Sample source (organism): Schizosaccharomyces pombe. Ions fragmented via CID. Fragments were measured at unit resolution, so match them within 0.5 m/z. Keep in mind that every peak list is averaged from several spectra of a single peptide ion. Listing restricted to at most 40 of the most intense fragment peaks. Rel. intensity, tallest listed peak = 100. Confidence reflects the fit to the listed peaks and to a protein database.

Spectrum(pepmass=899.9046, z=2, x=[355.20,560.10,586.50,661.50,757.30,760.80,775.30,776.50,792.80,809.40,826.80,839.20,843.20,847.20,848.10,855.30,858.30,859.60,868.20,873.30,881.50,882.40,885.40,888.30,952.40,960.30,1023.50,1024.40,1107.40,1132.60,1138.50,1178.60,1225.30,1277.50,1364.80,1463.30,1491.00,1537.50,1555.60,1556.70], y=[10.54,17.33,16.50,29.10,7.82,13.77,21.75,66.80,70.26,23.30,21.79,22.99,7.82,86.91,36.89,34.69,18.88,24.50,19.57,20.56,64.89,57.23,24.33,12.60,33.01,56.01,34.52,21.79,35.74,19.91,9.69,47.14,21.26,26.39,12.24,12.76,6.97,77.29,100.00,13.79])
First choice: ITC(cam)M(ox)VAM(ox)LADSNSEPK (confidence 99%)
Elemental formula: C72H123N19O28S3
Share of listed intensity explained: 64%
Protein match: Shk1 kinase-binding protein 15 (skb15, O74453)
Location: 282-297
Order not fixed by the main ion series: C3-M4, N12-E14, P15-K16
Ion assignments:
mz,ion
355.20,y3-H2O
661.50,y6
776.50,y7
792.80,y14++
839.20,b7
843.20,y15++
847.20,y8
848.10,y8 iso1
952.40,b8
960.30,y9
1023.50,b9
1024.40,b9 iso1
1107.40,y10
1138.50,b10
1178.60,y11
1225.30,b11
1277.50,y12
1537.50,b14-H2O
1555.60,b14
1556.70,b14 iso1